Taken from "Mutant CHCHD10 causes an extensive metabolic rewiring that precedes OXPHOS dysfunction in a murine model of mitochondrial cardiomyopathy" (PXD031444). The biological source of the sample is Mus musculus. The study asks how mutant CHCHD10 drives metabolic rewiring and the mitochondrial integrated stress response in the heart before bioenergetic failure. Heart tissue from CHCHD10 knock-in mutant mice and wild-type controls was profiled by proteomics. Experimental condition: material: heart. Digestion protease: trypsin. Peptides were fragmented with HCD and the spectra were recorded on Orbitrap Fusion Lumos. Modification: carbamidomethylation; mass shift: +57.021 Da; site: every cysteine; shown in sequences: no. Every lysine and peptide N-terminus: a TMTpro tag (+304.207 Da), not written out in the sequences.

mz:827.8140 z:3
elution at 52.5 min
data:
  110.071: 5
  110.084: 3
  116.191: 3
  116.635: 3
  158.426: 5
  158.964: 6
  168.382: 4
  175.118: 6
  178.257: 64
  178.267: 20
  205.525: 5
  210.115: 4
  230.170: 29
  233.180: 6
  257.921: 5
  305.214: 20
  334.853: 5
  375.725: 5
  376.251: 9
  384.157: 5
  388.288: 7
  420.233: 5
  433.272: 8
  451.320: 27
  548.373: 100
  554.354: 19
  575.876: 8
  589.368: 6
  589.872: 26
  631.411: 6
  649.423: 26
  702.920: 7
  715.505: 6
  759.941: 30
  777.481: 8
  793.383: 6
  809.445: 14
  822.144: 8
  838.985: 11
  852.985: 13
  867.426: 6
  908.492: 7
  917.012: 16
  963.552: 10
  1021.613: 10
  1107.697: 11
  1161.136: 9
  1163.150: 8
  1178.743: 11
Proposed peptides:
1. AGLKEAPENWQTPK, probability 99%
Modifications: only the fixed ones | Error: -0.3 ppm | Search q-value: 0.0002 | Organism: Mus musculus
Fragment assignments: 305.214 (tag ion), 376.251 (b1), 433.272 (b2), 451.320 (y1), 548.373 (y2), 554.354 (b5²⁺), 589.872 (b6²⁺), 631.411 (y3-H2O), 649.423 (y3), 702.920 (b8²⁺), 759.941 (b9²⁺), 777.481 (y4), 822.144 (precursor-NH3³⁺), 852.985 (b10²⁺), 908.492 (b11-NH3²⁺), 917.012 (b11²⁺), 963.552 (y5), 1107.697 (b5), 1178.743 (b6)